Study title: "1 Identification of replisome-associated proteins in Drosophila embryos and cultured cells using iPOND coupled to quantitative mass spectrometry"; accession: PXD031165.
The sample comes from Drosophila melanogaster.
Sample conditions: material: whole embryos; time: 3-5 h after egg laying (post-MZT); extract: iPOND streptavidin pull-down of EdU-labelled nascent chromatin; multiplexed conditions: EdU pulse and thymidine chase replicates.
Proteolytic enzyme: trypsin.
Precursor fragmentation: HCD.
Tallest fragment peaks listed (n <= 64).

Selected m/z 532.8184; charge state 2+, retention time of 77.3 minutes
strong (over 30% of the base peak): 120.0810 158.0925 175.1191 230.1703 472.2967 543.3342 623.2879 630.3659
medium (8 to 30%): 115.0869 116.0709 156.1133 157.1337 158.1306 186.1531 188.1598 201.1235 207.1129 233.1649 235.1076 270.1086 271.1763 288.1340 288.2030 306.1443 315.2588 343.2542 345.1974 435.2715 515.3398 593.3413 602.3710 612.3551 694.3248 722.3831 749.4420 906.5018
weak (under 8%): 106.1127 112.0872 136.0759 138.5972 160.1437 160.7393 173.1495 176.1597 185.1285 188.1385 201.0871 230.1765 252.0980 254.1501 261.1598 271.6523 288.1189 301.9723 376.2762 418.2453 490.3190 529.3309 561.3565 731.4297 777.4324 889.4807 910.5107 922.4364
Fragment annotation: 175.1191 y1 +R; 288.2030 y2 +L; 435.2715 y3 +F; 593.3413 y5 +AS; 722.3831 y6 +E; 343.2542 b1 +[TMT6plex]-L; 472.2967 b2 +E; 543.3342 b3 +A; 630.3659 b4 +S; 777.4324 b5 +F; 158.0925 y1-NH3; 271.1763 y2-NH3; 418.2453 y3-NH3; 612.3551 b4-H2O; 315.2588 a1; 515.3398 a3; 602.3710 a4; 749.4420 a5; 201.0871 int. EA; 207.1129 int. SF-CO; 233.1649 int. FL-CO; 235.1076 int. SF; 261.1598 int. FL; 270.1086 int. EAS-H2O; 288.1189 int. EAS; 288.1340 int. ASF-H2O; 306.1443 int. ASF; 112.0872 immonium R-NH3; 120.0810 immonium F; 230.1703 intact tag
Call: [TMT6plex]-LEASFLR (0.99)
Modified residues: a TMT 6/10/11-plex tag on the N-terminus
Molecular formula: C46[13C]4H82N11[15N]O13
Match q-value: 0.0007
Protein's organism: Drosophila melanogaster